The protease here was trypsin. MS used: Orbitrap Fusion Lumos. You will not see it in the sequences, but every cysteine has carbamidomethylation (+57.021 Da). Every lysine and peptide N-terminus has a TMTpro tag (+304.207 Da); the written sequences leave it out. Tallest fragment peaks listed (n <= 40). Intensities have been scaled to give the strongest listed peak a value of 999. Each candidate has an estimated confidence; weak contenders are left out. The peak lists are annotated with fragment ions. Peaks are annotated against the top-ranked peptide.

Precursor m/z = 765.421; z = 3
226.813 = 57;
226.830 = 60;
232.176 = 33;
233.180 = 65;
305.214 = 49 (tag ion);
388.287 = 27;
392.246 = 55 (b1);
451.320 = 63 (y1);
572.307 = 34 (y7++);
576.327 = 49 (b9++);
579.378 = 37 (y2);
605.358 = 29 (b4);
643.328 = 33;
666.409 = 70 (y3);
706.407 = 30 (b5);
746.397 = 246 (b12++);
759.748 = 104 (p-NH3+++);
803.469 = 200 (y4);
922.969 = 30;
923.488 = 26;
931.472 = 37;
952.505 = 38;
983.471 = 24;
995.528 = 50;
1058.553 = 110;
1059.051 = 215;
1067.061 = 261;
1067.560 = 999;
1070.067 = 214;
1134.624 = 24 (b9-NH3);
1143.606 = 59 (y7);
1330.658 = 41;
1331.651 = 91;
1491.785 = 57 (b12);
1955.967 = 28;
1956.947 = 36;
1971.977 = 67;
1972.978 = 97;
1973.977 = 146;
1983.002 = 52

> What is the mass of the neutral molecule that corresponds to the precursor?
By the relation M = (m/z − 1.00728) × 3, M is 2293.241 Da.

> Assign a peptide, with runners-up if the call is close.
{"SGGVTFAARPQDHSQK": "99%"}

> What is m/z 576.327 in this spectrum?
m/z 576.327, ion b9++, the first 9 residues (SGGVTFAAR), charge 2+.

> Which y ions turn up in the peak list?
y1, y2, y3, y4 and y7.